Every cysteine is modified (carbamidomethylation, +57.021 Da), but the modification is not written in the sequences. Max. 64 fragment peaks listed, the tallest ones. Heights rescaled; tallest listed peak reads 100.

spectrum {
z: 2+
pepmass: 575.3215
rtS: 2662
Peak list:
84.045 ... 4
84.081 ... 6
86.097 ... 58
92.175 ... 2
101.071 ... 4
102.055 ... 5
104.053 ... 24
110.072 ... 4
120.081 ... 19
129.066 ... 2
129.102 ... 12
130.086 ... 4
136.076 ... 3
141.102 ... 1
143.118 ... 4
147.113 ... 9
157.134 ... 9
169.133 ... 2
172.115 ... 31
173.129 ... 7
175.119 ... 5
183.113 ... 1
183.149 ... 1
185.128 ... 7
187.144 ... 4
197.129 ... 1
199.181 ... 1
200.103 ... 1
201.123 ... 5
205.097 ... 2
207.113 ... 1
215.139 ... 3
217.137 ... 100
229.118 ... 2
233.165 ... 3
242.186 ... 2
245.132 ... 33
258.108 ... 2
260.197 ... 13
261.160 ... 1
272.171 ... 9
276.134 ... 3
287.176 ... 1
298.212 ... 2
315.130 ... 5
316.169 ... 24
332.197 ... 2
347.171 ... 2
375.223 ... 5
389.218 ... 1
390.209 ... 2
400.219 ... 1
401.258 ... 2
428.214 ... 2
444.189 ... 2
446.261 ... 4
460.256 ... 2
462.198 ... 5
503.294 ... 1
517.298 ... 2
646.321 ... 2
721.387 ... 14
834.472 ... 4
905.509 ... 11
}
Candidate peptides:
- MIALFGAADLK (confidence 99%)
Modified residues: none | Precursor mass error: +1.8 ppm | Backbone bonds with an ion: 8 of 10 | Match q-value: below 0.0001 | Protein match: DUF1456 domain-containing protein (VSAL_I1323, B6EKC4) | Residues: 21-31 | Measured neutral mass: 1148.628 Da | Order not shown by the fragments: M1-I2, F5-G6
Assigned peaks: 147.113 (y1), 260.197 (y2), 375.223 (y3), 446.261 (y4), 517.298 (y5), 721.387 (y7), 834.472 (y8), 905.509 (y9), 245.132 (b2), 316.169 (b3), 129.102 (y1-H2O), 130.086 (y1-NH3), 242.186 (y2-H2O), 217.137 (a2), 101.071 (int(GA-CO)), 129.066 (int(GA)), 157.134 (int(IA-CO)), 185.128 (int(IA)), 200.103 (int(GAA)), 201.123 (int(DL-CO)), 205.097 (int(FG)), 229.118 (int(DL)), 233.165 (int(LF-CO)), 258.108 (int(AAD)), 261.160 (int(LF)), 276.134 (int(FGA)), 298.212 (int(IAL)), 315.130 (int(GAAD)), 332.197 (int(ALF)), 347.171 (int(FGAA)), 389.218 (int(ALFG)), 84.081 (imm. K-NH3), 86.097 (imm. L/I), 104.053 (imm. M), 120.081 (imm. F)

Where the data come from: The sample originates from Aliivibrio salmonicida LFI1238. Conditions of this sample: strain: LFI1238; medium: minimal medium with 1% beta-chitin as sole carbon source; time: mid-exponential phase. The proteins were cleaved with trypsin. Fragmentation: HCD; instrument: Q Exactive.